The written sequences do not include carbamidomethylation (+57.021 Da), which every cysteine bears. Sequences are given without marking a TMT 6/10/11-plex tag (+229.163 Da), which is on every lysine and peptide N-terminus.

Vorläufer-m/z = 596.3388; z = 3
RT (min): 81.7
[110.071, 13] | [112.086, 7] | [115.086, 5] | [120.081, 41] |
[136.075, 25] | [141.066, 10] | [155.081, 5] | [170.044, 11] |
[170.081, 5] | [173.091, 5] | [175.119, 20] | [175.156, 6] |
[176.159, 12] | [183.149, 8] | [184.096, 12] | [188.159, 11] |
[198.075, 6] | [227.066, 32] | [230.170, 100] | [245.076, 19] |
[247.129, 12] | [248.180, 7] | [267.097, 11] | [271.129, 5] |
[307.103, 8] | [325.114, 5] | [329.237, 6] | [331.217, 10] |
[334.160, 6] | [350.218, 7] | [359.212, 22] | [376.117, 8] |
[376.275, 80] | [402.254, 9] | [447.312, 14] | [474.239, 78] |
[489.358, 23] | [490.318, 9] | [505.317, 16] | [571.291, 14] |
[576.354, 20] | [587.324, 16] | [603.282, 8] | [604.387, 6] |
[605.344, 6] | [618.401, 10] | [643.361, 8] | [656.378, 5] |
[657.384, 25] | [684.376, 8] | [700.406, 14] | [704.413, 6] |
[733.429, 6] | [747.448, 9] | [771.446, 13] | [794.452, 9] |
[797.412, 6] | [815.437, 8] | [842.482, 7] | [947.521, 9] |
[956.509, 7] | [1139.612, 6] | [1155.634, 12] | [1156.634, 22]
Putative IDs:
#1 EDPIRAEEELK 0.99
Molecular formula: C72[13C]8H133N17[15N]2O26 | Calculated mass: 1785.9878 Da | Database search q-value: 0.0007 | Protein: Phospholipase D1 (PLD1, Q13393) | Protein's organism: Homo sapiens
Matched peaks:
[110.071, 13] [unknown] | [112.086, 7] [imm R-NH3] | [115.086, 5] [unknown] | [120.081, 41] [unknown] |
[136.075, 25] [unknown] | [141.066, 10] [unknown] | [155.081, 5] [unknown] | [170.044, 11] [unknown] |
[170.081, 5] [unknown] | [173.091, 5] [unknown] | [175.119, 20] [unknown] | [175.156, 6] [unknown] |
[176.159, 12] [unknown] | [183.149, 8] [unknown] | [184.096, 12] [unknown] | [188.159, 11] [unknown] |
[198.075, 6] [unknown] | [227.066, 32] [unknown] | [230.170, 100] [tag ion] | [245.076, 19] [unknown] |
[247.129, 12] [unknown] | [248.180, 7] [unknown] | [267.097, 11] [unknown] | [271.129, 5] [unknown] |
[307.103, 8] [unknown] | [325.114, 5] [unknown] | [329.237, 6] [unknown] | [331.217, 10] [a1] |
[334.160, 6] [unknown] | [350.218, 7] [unknown] | [359.212, 22] [b1] | [376.117, 8] [unknown] |
[376.275, 80] [y1] | [402.254, 9] [unknown] | [447.312, 14] [unknown] | [474.239, 78] [b2] |
[489.358, 23] [y2] | [490.318, 9] [unknown] | [505.317, 16] [unknown] | [571.291, 14] [b3] |
[576.354, 20] [unknown] | [587.324, 16] [unknown] | [603.282, 8] [unknown] | [604.387, 6] [unknown] |
[605.344, 6] [unknown] | [618.401, 10] [y3] | [643.361, 8] [unknown] | [656.378, 5] [a4] |
[657.384, 25] [y9 2+] | [684.376, 8] [b4] | [700.406, 14] [unknown] | [704.413, 6] [unknown] |
[733.429, 6] [unknown] | [747.448, 9] [y4] | [771.446, 13] [unknown] | [794.452, 9] [unknown] |
[797.412, 6] [unknown] | [815.437, 8] [unknown] | [842.482, 7] [unknown] | [947.521, 9] [y6] |
[956.509, 7] [unknown] | [1139.612, 6] [unknown] | [1155.634, 12] [unknown] | [1156.634, 22] [unknown]

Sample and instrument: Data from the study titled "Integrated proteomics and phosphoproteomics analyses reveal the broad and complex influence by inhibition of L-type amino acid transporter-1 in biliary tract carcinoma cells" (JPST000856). Sample from Homo sapiens. Conditions of this sample: strain: KKU-213; material: biliary tract cancer cells; extract: whole proteome. Enzymatic digestion was performed using trypsin. Measured on Q Exactive.